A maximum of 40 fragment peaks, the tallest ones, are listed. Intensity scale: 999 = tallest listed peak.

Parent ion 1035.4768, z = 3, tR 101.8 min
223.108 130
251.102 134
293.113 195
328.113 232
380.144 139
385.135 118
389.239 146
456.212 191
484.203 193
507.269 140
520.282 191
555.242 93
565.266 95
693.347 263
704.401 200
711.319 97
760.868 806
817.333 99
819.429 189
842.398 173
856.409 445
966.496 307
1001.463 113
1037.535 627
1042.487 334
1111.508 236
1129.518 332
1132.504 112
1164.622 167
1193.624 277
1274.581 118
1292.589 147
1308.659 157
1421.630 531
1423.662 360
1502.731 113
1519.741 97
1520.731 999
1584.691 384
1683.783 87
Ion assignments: 223.108 (internal SY-CO), 251.102 (internal SY), 293.113 (internal YE), 328.113 (internal PN[+0.9840]D), 380.144 (internal SYE), 385.135 (internal PN[+0.9840]DG), 389.239 (y3), 484.203 (internal PN[+0.9840]DGV), 507.269 (b5), 520.282 (y4), 555.242 (internal PN[+0.9840]DGVA), 565.266 (b9++), 693.347 (b6), 704.401 (y6), 711.319 (b11++), 760.868 (y14++), 819.429 (y7), 842.398 (y15++), 856.409 (b7), 966.496 (y8), 1037.535 (y9), 1042.487 (b8), 1111.508 (b9-H2O), 1129.518 (b9), 1193.624 (y11), 1274.581 (b10-H2O), 1292.589 (b10), 1308.659 (y12), 1421.630 (b11), 1423.662 (y13), 1502.731 (y14-H2O), 1520.731 (y14), 1584.691 (b12), 1683.783 (y15)
ID: AIGHQWYWSYEYPN[+0.9840]DGVAFDALMLEK, 98%
Mods: deamidation on N14
Molecular formula: C146H198N32O42S
Monoisotopic mass: 3103.4062 Da
Error: +0.8 ppm
Cleavages seen: 17 of 25
Source protein: Cytochrome c oxidase subunit 2 (ctaC, P08306)
Taxon: Paracoccus denitrificans
Measured neutral mass: 3103.409 Da

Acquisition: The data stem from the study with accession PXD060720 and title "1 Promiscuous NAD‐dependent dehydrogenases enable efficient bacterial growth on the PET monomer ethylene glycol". The sample was sourced from Paracoccus denitrificans SD1. Recorded for this sample: material: cells. Digestion: trypsin. Recorded with HCD fragmentation (instrument: Orbitrap Exploris 480).